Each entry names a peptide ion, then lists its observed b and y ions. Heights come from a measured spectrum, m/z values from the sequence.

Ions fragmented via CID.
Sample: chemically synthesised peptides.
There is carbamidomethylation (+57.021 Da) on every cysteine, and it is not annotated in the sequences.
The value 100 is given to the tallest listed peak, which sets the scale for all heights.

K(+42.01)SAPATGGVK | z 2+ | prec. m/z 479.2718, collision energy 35
258.145 : 28 (b2)
303.203 : 1 (y3)
315.184 : 1 (y7++)
329.182 : 44 (b3)
350.703 : 1 (y8++)
360.224 : 4 (y4)
461.272 : 7 (y5)
532.309 : 3 (y6)
629.362 : 100 (y7)
700.399 : 78 (y8)
787.431 : 18 (y9)
811.431 : 3 (b9)

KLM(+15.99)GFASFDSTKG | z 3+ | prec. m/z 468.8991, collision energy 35
204.134 : 4 (y2)
242.186 : 2 (b2)
254.124 : 5 (y5++)
297.159 : 4 (b5++)
305.182 : 9 (y3)
327.658 : 29 (y6++)
332.678 : 12 (b6++)
371.174 : 25 (y7++)
376.194 : 25 (b7++)
389.222 : 5 (b3)
392.214 : 26 (y4)
406.693 : 5 (y8++)
446.243 : 3 (b4)
449.728 : 30 (b8++)
507.241 : 100 (y5)
508.738 : 22 (y10++)
550.758 : 5 (b10++)
582.255 : 2 (y11++)
593.312 : 11 (b5)
601.282 : 16 (b11++)
638.798 : 3 (y12++)
654.309 : 18 (y6)
664.349 : 25 (b6)
665.329 : 60 (b12++)
741.341 : 9 (y7)
751.381 : 22 (b7)
812.378 : 2 (y8)
898.449 : 3 (b8)

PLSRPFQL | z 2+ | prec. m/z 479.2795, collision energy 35
211.144 : 12 (b2)
260.160 : 2 (y2)
298.176 : 2 (b3)
349.703 : 3 (b6++)
374.211 : 2 (y6++)
413.732 : 100 (b7++)
454.277 : 14 (b4)
504.282 : 8 (y4)
660.383 : 3 (y5)
698.398 : 10 (b6)
747.415 : 58 (y6)
826.457 : 7 (b7)
860.499 : 9 (y7)

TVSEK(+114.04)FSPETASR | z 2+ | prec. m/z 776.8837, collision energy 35
262.151 : 4 (y2)
333.188 : 5 (y3)
417.198 : 2 (b4)
434.236 : 10 (y4)
560.269 : 2 (b9++)
563.278 : 2 (y5)
568.788 : 17 (y9++)
633.310 : 8 (y10++)
646.312 : 1 (b11++)
659.336 : 16 (b5)
660.331 : 65 (y6)
676.826 : 100 (y11++)
726.360 : 2 (y12++)
747.363 : 69 (y7)
806.404 : 18 (b6)
893.436 : 21 (b7)
894.432 : 65 (y8)
1119.532 : 5 (b9)
1136.569 : 13 (y9)
1220.579 : 2 (b10)
1265.612 : 2 (y10)
1291.616 : 4 (b11)
1352.644 : 8 (y11)
1378.649 : 3 (b12)

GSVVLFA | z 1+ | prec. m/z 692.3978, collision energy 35
244.129 : 1 (b3)
343.198 : 10 (b4)
350.207 : 3 (y3)
449.276 : 3 (y4)
456.282 : 51 (b5)
548.344 : 2 (y5)
603.350 : 100 (b6)
635.376 : 2 (y6)

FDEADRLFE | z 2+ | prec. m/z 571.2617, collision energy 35
263.103 : 47 (b2)
282.661 : 2 (y4++)
295.129 : 55 (y2)
392.145 : 21 (b3)
408.213 : 7 (y3)
424.201 : 16 (b7++)
440.214 : 18 (y7++)
463.182 : 17 (b4)
497.735 : 100 (b8++)
564.314 : 17 (y4)
578.209 : 2 (b5)
679.341 : 36 (y5)
734.310 : 16 (b6)
750.378 : 48 (y6)
847.394 : 73 (b7)
879.421 : 58 (y7)
994.463 : 97 (b8)

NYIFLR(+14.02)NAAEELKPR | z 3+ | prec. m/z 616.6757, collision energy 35
257.179 : 6 (y4++)
272.172 : 14 (y2)
278.114 : 18 (b2)
321.700 : 2 (y5++)
386.222 : 6 (y6++)
391.198 : 27 (b3)
400.267 : 15 (y3)
421.740 : 6 (y7++)
457.259 : 3 (y8++)
468.259 : 3 (b7++)
503.777 : 8 (b8++)
513.351 : 20 (y4)
514.280 : 6 (y9++)
538.266 : 4 (b4)
539.296 : 5 (b9++)
599.339 : 16 (y10++)
603.817 : 6 (b10++)
642.393 : 20 (y5)
651.350 : 1 (b5)
655.881 : 30 (y11++)
668.338 : 10 (b11++)
724.880 : 2 (b12++)
729.415 : 89 (y12++)
771.436 : 24 (y6)
785.957 : 100 (y13++)
788.928 : 2 (b13++)
821.467 : 3 (b6)
837.454 : 2 (b14++)
842.473 : 13 (y7)
867.489 : 7 (y14++)
913.510 : 2 (y8)
1006.547 : 5 (b8)
1027.553 : 3 (y9)
1077.584 : 6 (b9)
1206.627 : 3 (b10)
1335.669 : 3 (b11)
1448.753 : 1 (b12)

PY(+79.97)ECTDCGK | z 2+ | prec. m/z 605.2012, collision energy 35
204.134 : 4 (y2)
341.090 : 37 (b2)
364.165 : 92 (y3)
435.160 : 1 (y7++)
470.132 : 30 (b3)
479.192 : 21 (y4)
556.675 : 24 (y8++)
580.240 : 17 (y5)
630.163 : 12 (b4)
731.211 : 5 (b5)
740.270 : 20 (y6)
846.238 : 100 (b6)
869.313 : 47 (y7)
1006.268 : 5 (b7)
1063.290 : 9 (b8)
1112.342 : 18 (y8)

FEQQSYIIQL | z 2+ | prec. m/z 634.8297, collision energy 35
260.160 : 38 (y2)
277.118 : 5 (b2)
373.245 : 49 (y3)
405.177 : 6 (b3)
486.329 : 70 (y4)
533.235 : 16 (b4)
620.267 : 24 (b5)
649.392 : 15 (y5)
736.424 : 10 (y6)
783.331 : 71 (b6)
864.483 : 4 (y7)
896.415 : 100 (b7)
992.541 : 4 (y8)
1009.499 : 59 (b8)
1137.557 : 5 (b9)